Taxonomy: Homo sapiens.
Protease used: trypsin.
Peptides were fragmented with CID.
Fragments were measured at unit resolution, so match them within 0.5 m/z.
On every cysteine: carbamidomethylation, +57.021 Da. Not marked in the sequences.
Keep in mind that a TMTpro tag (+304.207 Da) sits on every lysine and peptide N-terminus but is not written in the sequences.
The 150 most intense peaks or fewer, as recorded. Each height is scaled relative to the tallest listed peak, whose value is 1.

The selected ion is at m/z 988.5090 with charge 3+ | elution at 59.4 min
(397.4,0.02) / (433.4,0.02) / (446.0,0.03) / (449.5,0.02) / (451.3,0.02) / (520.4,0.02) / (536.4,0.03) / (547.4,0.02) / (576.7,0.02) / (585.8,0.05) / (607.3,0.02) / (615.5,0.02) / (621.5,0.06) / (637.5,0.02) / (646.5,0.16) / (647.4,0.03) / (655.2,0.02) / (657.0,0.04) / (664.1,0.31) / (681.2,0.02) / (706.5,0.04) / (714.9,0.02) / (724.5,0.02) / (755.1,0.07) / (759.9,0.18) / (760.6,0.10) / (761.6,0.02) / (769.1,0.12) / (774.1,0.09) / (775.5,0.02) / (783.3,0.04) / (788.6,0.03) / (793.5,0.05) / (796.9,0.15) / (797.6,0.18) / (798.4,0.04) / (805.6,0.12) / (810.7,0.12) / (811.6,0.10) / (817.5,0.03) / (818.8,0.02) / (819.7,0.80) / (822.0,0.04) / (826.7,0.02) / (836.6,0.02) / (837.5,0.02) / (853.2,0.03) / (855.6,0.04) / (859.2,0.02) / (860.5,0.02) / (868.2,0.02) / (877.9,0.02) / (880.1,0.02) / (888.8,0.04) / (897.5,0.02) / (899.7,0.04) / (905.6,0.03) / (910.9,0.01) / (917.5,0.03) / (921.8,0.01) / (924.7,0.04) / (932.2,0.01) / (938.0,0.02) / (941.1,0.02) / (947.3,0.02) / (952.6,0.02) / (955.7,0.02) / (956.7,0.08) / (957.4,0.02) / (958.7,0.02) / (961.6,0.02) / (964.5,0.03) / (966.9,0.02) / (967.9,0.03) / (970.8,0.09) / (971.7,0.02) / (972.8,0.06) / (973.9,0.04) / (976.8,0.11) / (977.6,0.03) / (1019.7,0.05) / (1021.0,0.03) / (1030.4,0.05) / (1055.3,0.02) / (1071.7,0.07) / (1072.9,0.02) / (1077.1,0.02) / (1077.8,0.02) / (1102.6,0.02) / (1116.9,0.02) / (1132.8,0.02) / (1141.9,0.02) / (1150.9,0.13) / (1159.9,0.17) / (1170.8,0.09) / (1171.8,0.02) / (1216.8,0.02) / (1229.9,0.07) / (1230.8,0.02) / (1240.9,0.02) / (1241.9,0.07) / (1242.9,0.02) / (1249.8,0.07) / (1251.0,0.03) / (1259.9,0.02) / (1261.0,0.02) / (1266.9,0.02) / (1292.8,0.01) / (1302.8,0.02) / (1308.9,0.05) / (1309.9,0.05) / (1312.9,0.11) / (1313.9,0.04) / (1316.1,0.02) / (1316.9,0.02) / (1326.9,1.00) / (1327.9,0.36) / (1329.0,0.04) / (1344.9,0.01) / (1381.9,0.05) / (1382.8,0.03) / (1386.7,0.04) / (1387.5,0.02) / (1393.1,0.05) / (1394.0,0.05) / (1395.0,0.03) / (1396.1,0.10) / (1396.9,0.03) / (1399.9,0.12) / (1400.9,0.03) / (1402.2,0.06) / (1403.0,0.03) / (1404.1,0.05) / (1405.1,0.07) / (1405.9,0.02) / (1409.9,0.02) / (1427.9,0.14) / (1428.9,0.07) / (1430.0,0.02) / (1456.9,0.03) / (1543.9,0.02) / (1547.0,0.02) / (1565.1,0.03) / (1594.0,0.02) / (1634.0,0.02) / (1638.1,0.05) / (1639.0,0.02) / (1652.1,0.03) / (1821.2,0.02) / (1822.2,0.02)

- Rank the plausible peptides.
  {"GSTSSSPYVAASHTPPINGSDSILGTR": "99%"}

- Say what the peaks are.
  449.5  b2
615.5  y12++
637.5  b4
646.5  y6
647.4  y6 isotope
664.1  y13++
706.5  b5-H2O
724.5  b5
759.9  b13-H2O++
769.1  b13++
774.1  y15-H2O++
805.6  y24+++
810.7  b14-H2O++
819.7  b14++
826.7  y16++
905.6  y9
1019.7  y10
1030.4  b18++
1071.7  b8
1132.8  y11
1150.9  b21-H2O++
1159.9  b21++
1170.8  b9
1171.8  b9 isotope
1229.9  y12
1230.8  y12 isotope
1241.9  b10
1242.9  b10 isotope
1259.9  b23++
1308.9  y13-H2O
1312.9  b11
1313.9  b11 isotope
1326.9  y13
1327.9  y13 isotope
1381.9  b12-H2O
1382.8  b12-H2O isotope
1399.9  b12
1400.9  b12 isotope
1427.9  y14
1428.9  y14 isotope
1565.1  y15
1638.1  b14
1639.0  b14 isotope
1652.1  y16